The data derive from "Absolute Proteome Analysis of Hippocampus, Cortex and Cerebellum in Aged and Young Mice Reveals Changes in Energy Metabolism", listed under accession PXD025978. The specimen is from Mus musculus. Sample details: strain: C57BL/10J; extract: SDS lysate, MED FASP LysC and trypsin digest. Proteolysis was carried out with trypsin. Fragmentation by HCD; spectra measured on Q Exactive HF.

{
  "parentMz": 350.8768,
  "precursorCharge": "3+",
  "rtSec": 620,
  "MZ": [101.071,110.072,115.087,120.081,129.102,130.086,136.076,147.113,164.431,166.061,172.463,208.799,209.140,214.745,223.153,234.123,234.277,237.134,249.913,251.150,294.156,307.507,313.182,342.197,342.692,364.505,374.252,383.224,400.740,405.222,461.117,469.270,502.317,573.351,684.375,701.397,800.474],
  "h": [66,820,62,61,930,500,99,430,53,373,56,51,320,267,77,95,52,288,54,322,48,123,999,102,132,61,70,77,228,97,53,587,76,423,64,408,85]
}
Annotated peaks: y1 = 147.113, y3 = 374.252, y5 = 573.351, y7 = 800.474, y7(2+) = 400.740, y8(2+) = 469.270, y8(3+) = 313.182, b2 = 251.150, y1-H2O = 129.102, y1-NH3 = 130.086, y6-NH3 = 684.375, y6-NH3(2+) = 342.692, a2 = 223.153, HV-CO internal = 209.140, HV internal = 237.134, immonium Q = 101.071, immonium H = 110.072
Likeliest peptide: IHVQAQRAK
Est. probability: 0.99
Other contenders: none in contention
Elemental formula: C45H79N17O12
Monoisotopic mass: 1049.6094 Da
Mass error: -0.8 ppm
Intensity explained: 74%
Bonds covered: 5 of 8
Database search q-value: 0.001
From protein: SRA stem-loop-interacting RNA-binding protein, mitochondrial (Slirp, Q9D8T7)
Protein positions: 89-97
Protein's organism: Mus musculus
Neutral mass: 1049.609 Da